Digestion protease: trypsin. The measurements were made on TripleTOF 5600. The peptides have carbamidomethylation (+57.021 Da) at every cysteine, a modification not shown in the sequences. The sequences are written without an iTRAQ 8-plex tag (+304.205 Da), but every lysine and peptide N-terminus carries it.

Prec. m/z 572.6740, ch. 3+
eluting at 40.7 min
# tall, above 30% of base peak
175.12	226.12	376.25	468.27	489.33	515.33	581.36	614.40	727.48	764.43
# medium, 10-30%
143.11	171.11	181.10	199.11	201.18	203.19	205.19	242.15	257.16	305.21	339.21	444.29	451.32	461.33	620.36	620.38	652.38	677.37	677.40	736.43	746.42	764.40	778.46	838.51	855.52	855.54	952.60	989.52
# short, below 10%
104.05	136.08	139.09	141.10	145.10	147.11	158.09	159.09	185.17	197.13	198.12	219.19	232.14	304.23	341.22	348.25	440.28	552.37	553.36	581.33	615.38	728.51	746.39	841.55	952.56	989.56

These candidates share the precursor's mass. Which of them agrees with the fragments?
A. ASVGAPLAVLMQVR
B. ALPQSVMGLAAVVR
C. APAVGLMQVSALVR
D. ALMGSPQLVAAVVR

D, namely ALMGSPQLVAAVVR. In terms of matched b and y ions, the counts are 2 for A, 5 for B, 2 for C and 13 for D.

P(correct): 99%
Annotated peaks:
376.25	b(1)
489.33	b(2)
614.40	y(6)
515.33	y(5)
727.48	y(7)
226.12	internal-PQ
764.43	b(5)
175.12	y(1)
444.29	y(4)
242.15	internal-QL
677.40	b(4)
620.38	b(3)
305.21	tag ion
989.52	b(7)
746.42	b(5)-H2O
952.60	y(9)
838.51	y(8)-NH3
855.54	y(8)
171.11	internal-VA
257.16	y(2)-NH3
339.21	internal-PQL
736.43	a(5)
198.12	internal-PQ-CO
104.05	imm(M)
341.22	internal-QLV
348.25	a(1)
158.09	y(1)-NH3